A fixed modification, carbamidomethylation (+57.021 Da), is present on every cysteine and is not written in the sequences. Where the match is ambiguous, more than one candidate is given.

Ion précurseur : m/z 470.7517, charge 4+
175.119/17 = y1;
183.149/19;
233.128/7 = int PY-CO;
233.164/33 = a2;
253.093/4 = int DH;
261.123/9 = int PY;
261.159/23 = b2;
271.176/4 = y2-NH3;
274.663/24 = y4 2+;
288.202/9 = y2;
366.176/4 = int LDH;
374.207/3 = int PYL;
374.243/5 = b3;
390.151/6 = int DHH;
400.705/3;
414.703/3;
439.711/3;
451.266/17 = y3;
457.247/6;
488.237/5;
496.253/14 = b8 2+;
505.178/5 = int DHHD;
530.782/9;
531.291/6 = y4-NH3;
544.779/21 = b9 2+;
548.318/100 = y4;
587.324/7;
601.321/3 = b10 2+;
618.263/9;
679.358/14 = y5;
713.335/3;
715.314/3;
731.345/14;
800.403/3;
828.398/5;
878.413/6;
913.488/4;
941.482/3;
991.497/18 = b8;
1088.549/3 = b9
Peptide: LFLLDHHDPIMPYLR (prob. 99%)
Modified residues: none
Molecular formula: C89H134N22O21S
Monoisotopic mass: 1878.9815 Da
Precursor mass error: -2.0 ppm
Backbone bonds with an ion: 9 of 14
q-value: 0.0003
Precursor neutral mass: 1878.978 Da
Stretches of unproven order: L1-F2, L4-D8

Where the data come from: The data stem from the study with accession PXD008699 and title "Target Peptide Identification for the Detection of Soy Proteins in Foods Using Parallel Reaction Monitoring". Species of origin: Glycine max. The sample: material: seed (soy ingredient); extract: Tris-HCl urea DTT PVPP buffer, tryptic digest. Peptides were generated by digestion with trypsin. How were the spectra acquired? On Q Exactive, using HCD.